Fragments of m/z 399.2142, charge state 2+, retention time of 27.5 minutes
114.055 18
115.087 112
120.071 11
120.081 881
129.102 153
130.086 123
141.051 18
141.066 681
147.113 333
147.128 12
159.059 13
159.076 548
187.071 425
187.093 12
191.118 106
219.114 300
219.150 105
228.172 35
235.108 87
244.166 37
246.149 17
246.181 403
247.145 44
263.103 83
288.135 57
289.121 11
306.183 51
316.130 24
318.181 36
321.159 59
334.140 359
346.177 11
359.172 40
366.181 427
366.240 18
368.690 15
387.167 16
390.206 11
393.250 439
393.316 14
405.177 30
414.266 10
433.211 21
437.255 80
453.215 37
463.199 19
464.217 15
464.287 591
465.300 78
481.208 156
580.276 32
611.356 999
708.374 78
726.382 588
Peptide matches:
1. ADFAFVK (0.99)
Molecular formula: C39H56N8O10; Calculated mass: 796.4119 Da; Precursor mass error: +2.4 ppm; Protein match: 3-oxoacid CoA-transferase, A subunit (Celly_1412, F0RHX5); Protein positions: 150-156; Organism: Cellulophaga lytica; Order not fixed by the main ion series: none
Fragment ions:
114.055 18 ?
115.087 112 ?
120.071 11 ?
120.081 881 Imm-F
129.102 153 y1-H2O
130.086 123 y1-NH3
141.051 18 ?
141.066 681 ?
147.113 333 y1
147.128 12 ?
159.059 13 ?
159.076 548 a2
187.071 425 b2
187.093 12 ?
191.118 106 internal-FA-CO
219.114 300 internal-FA
219.150 105 internal-FV-CO
228.172 35 y2-H2O
235.108 87 internal-DF-CO
244.166 37 ?
246.149 17 ?
246.181 403 y2
247.145 44 internal-FV
263.103 83 internal-DF
288.135 57 ?
289.121 11 ?
306.183 51 y5++
316.130 24 b3-H2O
318.181 36 internal-AFV
321.159 59 ?
334.140 359 b3
346.177 11 ?
359.172 40 ?
366.181 427 internal-FAF
366.240 18 ?
368.690 15 ?
387.167 16 b4-H2O
390.206 11 p-H2O++
393.250 439 y3
393.316 14 ?
405.177 30 b4
414.266 10 ?
433.211 21 ?
437.255 80 ?
453.215 37 ?
463.199 19 ?
464.217 15 ?
464.287 591 y4
465.300 78 ?
481.208 156 internal-DFAF
580.276 32 ?
611.356 999 y5
708.374 78 y6-H2O
726.382 588 y6

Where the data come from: Species listed for the study: Cellulophaga lytica and Pseudosulfitobacter pseudonitzschiae. The sample: material: cells from agar colonies; medium: RMAR agar (1.2% agar). Proteins were subjected to digestion with trypsin. Spectra from Orbitrap Exploris 480, fragmentation method HCD.